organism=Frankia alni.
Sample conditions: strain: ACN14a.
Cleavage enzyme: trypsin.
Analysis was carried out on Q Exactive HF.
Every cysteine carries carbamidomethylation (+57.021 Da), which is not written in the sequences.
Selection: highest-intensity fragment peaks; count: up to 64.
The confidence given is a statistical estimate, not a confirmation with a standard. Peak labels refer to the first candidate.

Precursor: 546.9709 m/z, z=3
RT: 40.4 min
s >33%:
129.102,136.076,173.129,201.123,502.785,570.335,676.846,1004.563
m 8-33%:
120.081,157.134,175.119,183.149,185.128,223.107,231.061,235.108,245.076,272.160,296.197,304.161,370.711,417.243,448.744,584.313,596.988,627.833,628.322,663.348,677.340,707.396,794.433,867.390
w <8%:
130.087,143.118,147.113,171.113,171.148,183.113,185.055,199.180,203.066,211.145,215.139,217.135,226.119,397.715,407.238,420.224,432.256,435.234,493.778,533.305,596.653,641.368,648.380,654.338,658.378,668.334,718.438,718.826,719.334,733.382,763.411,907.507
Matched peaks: 175.119 y1 +R; 570.335 y5; 707.396 y6 +H; 794.433 y7 +S; 397.715 y7²⁺; 907.507 y8 +L; 1004.563 y9 +P; 502.785 y9²⁺; 584.313 y10²⁺ +Y; 627.833 y11²⁺ +S; 663.348 y12²⁺ +A; 763.411 y14²⁺ +SL; 201.123 b2 +LS; 493.778 y9-H2O²⁺; 654.338 y12-H2O²⁺; 183.113 b2-H2O; 296.197 b3-H2O; 173.129 a2; 157.134 LA-CO internal; 183.149 PL-CO internal; 185.128 LA internal; 211.145 PL internal; 272.160 SLA internal; 435.234 PLSH internal; 136.076 immonium Y
First choice: LSLASYPLSHPVQAR, almost certain
PTMs: none
Precursor error: +1.2 ppm
Neutral mass: 1637.891 Da
Residues whose order the peaks leave open: P11-A14